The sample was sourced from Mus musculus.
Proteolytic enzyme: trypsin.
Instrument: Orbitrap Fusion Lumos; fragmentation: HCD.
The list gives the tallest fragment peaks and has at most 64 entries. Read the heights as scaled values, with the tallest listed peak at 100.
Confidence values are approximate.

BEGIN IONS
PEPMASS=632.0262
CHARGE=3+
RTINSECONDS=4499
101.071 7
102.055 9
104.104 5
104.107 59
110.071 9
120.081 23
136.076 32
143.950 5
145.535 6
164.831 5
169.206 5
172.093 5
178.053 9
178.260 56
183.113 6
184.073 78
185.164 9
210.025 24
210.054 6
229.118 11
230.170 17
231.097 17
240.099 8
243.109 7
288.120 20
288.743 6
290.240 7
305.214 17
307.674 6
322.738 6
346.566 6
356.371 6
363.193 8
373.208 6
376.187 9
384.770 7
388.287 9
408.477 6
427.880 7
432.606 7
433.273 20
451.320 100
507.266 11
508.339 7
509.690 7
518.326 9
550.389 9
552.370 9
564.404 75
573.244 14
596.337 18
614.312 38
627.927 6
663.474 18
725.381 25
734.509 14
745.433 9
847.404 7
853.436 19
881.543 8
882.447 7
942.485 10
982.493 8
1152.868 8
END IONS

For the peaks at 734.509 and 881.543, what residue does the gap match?
It works out to 147.034, which fits methionine (M) with oxidation (residue mass 147.035).

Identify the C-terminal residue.
That is lysine (K).

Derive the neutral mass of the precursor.
A neutral mass of 1893.057 Da follows from (m/z − 1.00728) × 3.

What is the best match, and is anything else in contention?
TEGLSVLNQAM(+15.99)AVIK(+304.21)
Posterior probability: 99%

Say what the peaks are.
451.320 → y1
564.404 → y2
288.120 → b3
663.474 → y3
231.097 → b2
305.214 → tag ion
734.509 → y4
942.485 → b9
102.055 → immonium E
881.543 → y5
101.071 → immonium Q

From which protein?
Eukaryotic translation initiation factor 2 subunit 1 (Eif2s1, Q6ZWX6), residues 245 to 259.

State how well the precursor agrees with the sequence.
The computed m/z is 632.0261; the error is therefore +0.1 ppm.

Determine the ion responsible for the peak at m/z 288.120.
The ion b3 gives the peak at m/z 288.120; it corresponds to the first 3 residues (TEG), charge 1+.